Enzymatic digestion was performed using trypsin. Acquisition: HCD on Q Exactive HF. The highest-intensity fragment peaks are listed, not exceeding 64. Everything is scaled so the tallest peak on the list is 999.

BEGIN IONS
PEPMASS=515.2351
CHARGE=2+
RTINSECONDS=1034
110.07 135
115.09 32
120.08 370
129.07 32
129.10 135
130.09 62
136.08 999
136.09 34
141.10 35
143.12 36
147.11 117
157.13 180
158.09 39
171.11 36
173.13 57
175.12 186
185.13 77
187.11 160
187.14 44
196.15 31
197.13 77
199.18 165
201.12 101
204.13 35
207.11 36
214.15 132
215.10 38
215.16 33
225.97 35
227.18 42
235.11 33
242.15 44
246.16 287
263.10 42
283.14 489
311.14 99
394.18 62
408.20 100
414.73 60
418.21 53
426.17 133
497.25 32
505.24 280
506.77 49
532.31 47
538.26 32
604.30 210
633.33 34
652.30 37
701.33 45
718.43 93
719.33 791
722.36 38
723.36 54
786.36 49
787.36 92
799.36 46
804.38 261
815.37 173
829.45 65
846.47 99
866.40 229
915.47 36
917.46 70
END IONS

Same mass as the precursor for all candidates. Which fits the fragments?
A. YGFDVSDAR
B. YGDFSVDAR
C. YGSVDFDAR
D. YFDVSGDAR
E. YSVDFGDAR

The answer is D, YFDVSGDAR. Compare the matched b and y ions: 3 for A, 3 for B, 3 for C, 9 for D and 5 for E.

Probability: 0.99
Assignments: immonium F = 120.08; immonium Y = 136.08; y1-NH3 = 158.09; y1 = 175.12; int(VS) = 187.11; int(DV) = 215.10; int(FD-CO) = 235.11; y2 = 246.16; int(FD) = 263.10; a2 = 283.14; b2 = 311.14; y4 = 418.21; b3 = 426.17; y5 = 505.24; y6 = 604.30; y7-H2O = 701.33; y7 = 719.33; y8 = 866.40